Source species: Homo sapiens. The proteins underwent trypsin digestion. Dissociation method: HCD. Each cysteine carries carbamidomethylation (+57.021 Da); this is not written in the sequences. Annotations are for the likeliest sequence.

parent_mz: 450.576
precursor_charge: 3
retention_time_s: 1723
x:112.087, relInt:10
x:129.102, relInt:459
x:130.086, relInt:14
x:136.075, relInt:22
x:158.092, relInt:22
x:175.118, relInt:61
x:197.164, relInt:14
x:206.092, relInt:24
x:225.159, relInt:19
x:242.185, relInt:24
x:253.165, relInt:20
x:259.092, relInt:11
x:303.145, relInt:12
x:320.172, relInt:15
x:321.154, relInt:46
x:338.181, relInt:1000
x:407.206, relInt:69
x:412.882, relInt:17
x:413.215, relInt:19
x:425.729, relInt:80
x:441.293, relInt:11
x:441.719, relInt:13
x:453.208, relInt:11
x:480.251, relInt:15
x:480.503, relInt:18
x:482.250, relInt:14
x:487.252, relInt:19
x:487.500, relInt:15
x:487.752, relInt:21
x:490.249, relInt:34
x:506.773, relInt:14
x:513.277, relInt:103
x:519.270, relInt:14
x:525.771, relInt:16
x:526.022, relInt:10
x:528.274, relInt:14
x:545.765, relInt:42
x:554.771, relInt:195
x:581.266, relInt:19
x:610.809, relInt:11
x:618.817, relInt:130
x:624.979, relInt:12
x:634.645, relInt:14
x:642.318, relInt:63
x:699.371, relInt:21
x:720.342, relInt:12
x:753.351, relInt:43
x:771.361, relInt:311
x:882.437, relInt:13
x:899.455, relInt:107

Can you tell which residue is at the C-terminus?
The residue is arginine (R).

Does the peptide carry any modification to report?
Modifications to report: none.

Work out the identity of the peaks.
175.118 (y1 +R); 338.181 (y2 +Y); 453.208 (y3 +D); 581.266 (y4 +Q); 425.729 (y6^2 +LR); 490.249 (y7^2 +E); 554.771 (y8^2 +E); 618.817 (y9^2 +K); 412.882 (y9^3); 242.185 (b2 +LK); 506.773 (b8^2); 158.092 (y1-NH3); 320.172 (y2-H2O); 321.154 (y2-NH3); 720.342 (y5-NH3); 545.765 (y8-H2O^2); 225.159 (b2-NH3); 259.092 (int(EE)); 513.277 (int(LRQD)); 528.274 (int(EELR)); 112.087 (imm(R-NH3)); 136.075 (imm(Y)); 413.215 (y9^3 13C)

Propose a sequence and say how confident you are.
LKEELRQDYR
Probability: 99%